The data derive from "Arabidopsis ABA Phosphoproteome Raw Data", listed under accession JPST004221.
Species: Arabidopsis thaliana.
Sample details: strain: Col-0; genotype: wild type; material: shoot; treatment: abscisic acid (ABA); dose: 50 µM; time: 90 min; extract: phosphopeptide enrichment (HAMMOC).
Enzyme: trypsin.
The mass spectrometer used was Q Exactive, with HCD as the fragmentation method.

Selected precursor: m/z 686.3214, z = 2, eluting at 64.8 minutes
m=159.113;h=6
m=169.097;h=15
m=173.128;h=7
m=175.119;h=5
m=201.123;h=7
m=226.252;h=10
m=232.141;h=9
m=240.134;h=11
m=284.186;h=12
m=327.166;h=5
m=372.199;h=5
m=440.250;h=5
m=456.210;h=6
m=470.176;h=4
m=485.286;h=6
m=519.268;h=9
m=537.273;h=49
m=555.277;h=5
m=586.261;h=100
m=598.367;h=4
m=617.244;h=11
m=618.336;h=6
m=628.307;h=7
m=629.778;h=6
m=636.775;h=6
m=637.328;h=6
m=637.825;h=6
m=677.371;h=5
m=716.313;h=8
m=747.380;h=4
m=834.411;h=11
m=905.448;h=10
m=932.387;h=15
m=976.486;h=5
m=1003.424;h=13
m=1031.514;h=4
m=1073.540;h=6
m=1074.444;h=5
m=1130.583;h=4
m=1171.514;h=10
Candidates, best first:
1) LSPAASEVFGT(ph)GR | firm, 99%
Modifications: phosphorylation on T11; Stretches of unproven order: P3-A4, S6-E7, G10-T11
Assigned peaks: 169.097 (int(PA)) | 173.128 (a2) | 175.119 (y1) | 201.123 (b2) | 232.141 (y2) | 240.134 (int(PAA)) | 327.166 (int(SPAA)) | 372.199 (y4-98) | 440.250 (b5) | 456.210 (int(PAASE)) | 470.176 (y4) | 519.268 (y5-98) | 537.273 (y11-98^2) | 555.277 (int(PAASEV)) | 586.261 (y11^2) | 617.244 (y5) | 618.336 (y6-98) | 629.778 (y12^2) | 637.328 (p-98^2) | 637.825 (p-98^2 isotope) | 716.313 (y6) | 747.380 (y7-98) | 834.411 (y8-98) | 905.448 (y9-98) | 932.387 (y8) | 976.486 (y10-98) | 1003.424 (y9) | 1073.540 (y11-98) | 1171.514 (y11)